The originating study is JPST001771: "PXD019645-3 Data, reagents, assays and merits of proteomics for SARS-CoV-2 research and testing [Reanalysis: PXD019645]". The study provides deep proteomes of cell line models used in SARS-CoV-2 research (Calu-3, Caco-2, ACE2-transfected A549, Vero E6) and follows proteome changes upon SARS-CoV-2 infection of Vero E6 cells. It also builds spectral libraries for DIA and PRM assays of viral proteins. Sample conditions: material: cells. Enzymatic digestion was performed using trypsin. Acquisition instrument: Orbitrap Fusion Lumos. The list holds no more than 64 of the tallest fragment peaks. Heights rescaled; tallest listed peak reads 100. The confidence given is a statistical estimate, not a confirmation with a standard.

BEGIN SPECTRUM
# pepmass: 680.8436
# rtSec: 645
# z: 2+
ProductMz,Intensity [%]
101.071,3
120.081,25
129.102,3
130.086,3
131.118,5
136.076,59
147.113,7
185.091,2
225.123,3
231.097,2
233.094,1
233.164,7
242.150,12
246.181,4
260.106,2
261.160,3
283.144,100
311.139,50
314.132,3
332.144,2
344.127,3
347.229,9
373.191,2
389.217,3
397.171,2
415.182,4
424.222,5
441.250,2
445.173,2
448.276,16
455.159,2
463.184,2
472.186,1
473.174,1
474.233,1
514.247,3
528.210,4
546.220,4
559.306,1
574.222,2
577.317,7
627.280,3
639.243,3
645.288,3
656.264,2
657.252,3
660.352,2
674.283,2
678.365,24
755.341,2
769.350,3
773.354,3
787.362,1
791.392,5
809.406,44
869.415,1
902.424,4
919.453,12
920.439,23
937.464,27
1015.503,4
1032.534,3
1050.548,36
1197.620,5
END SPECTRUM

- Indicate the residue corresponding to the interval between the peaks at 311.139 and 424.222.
  With a residue mass of 113.084, leucine or isoleucine (L/I) matches the gap of 113.083.

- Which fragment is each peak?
  147.113 y_1+ +K; 246.181 y_2+ +V; 347.229 y_3+ +T; 448.276 y_4+ +T; 577.317 y_5+ +E; 678.365 y_6+ +T; 809.406 y_7+ +M; 937.464 y_8+ +Q; 1050.548 y_9+ +L; 1197.620 y_10+ +F; 311.139 b_2+ +YF; 424.222 b_3+ +L; 129.102 y_1-H2O+; 130.086 y_1-NH3+; 559.306 y_5-H2O+; 660.352 y_6-H2O+; 791.392 y_7-H2O+; 919.453 y_8-H2O+; 920.439 y_8-NH3+; 1032.534 y_9-H2O+; 283.144 a_2+; 231.097 internal-TE; 233.094 internal-MT; 233.164 internal-FL-CO; 242.150 internal-LQ; 260.106 internal-QM; 261.160 internal-FL; 314.132 internal-TET-H2O; 332.144 internal-TET; 373.191 internal-LQM; 389.217 internal-FLQ; 463.184 internal-MTET; 101.071 imm. Q; 120.081 imm. F; 136.076 imm. Y

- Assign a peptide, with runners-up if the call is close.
  1. YFLQMTETTVK 99%

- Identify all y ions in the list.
  y1, y2, y3, y4, y5, y6, y7, y8, y9 and y10.